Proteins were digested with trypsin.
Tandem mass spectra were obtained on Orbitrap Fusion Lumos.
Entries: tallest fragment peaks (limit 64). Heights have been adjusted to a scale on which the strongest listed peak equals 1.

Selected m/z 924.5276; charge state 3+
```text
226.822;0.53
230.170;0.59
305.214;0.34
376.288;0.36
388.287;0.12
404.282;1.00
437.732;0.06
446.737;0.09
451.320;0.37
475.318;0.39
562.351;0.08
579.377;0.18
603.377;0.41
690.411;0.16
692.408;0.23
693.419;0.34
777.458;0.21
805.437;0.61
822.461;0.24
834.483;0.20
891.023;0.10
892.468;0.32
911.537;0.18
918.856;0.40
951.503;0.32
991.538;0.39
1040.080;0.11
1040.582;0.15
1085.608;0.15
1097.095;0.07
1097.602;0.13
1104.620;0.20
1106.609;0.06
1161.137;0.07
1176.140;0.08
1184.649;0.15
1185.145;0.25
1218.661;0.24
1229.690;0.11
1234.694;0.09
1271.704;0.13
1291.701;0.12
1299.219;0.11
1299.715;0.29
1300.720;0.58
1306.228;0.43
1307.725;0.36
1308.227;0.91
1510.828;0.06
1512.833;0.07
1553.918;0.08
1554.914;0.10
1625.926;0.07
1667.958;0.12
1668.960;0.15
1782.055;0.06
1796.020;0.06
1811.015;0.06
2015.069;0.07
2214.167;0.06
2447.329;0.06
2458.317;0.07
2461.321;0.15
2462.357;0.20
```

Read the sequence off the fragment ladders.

The precursor, m/z 924.5276 with charge state 3+, has neutral mass 2770.561 Da.

y ions read from the C-terminal end; the starting point is water plus a proton (19.018):
y1 451.320: +432.302 = K(+304.21)
y2 579.377: +128.057 = Q
y3 693.419: +114.042 = N
y4 822.461: +129.042 = E
y5 951.503: +129.042 = E
y ion 1553.918: +602.415 = a stretch that the mass alone does not identify
y ion 1667.958: +114.040 = N
Spacing between the final y ion and MH+: 1103.61 = a stretch that the mass alone does not identify

The b ladder begins at 1.007 (a proton) and is read from the N-terminus:
b1 404.282: +403.275 = V with the terminal +304.21
b2 475.318: +71.036 = A
b3 603.377: +128.059 = Q
b4 690.411: +87.034 = S
b5 805.437: +115.026 = D
b6 892.468: +87.031 = S
b7 991.538: +99.070 = V
b8 1104.620: +113.082 = L/I
b9 1218.661: +114.041 = N

That gives [+304.2071]-VAQSDSVLN[gap 602.415]EENQK[+304.2071]; these steps do not settle the rest. L stands for leucine or isoleucine, which have the same mass.

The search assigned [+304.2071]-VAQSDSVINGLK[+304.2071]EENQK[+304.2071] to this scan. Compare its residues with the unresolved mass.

The gap of 602.415 is GLK[+304.2071], calculated 602.408.
Peptide mass: 2770.565 Da (calculated).

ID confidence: near certain
Peak assignments:
305.214 intact tag
376.288 a1
404.282 b1
451.320 y1
475.318 b2
562.351 y2-17
579.377 y2
603.377 b3
690.411 b4
692.408 y6^2
693.419 y3
777.458 y8^2
805.437 b5
822.461 y4
834.483 y9^2
891.023 y10^2
892.468 b6
918.856 precursor-17^3
951.503 y5
991.538 b7
1040.080 b14^2
1040.582 b14^2 isotope
1097.095 b15^2
1097.602 b15^2 isotope
1104.620 b8
1161.137 b16^2
1176.140 y16-17^2
1184.649 y16^2
1185.145 y16^2 isotope
1218.661 b9
1553.918 y8
1554.914 y8 isotope
1667.958 y9
1668.960 y9 isotope